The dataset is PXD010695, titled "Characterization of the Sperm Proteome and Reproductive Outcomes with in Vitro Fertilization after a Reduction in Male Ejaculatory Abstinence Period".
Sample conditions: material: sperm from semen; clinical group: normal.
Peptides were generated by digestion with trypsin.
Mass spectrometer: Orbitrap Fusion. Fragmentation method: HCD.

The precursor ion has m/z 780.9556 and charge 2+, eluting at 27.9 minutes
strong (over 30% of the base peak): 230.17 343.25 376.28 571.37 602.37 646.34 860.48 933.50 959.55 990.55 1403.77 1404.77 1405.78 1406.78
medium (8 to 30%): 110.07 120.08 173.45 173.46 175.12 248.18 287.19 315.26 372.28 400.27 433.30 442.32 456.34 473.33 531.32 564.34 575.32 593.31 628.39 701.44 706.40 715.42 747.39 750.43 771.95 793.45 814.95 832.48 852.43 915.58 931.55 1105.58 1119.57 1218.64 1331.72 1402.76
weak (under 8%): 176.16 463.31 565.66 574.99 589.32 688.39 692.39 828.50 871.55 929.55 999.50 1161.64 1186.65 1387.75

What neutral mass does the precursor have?
1559.897 Da, found by subtracting 1.00728 from the m/z and multiplying the difference by 2.

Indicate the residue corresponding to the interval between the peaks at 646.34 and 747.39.
It works out to 101.05, which fits threonine (T) (residue mass 101.05).

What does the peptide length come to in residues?
A total of 10 residues.

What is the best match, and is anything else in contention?
(tmt)-GLMDTIVPEK(tmt)
ID confidence: very high, 99%

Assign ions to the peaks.
376.28 y1 | 602.37 y3 | 701.44 y4 | 915.58 y6 | 1161.64 y8 | 287.19 b1 | 400.27 b2 | 531.32 b3 | 646.34 b4 | 747.39 b5 | 860.48 b6 | 959.55 b7 | 372.28 a2 | 832.48 a6 | 931.55 a7 | 771.95 prec-18^2 | 230.17 intact tag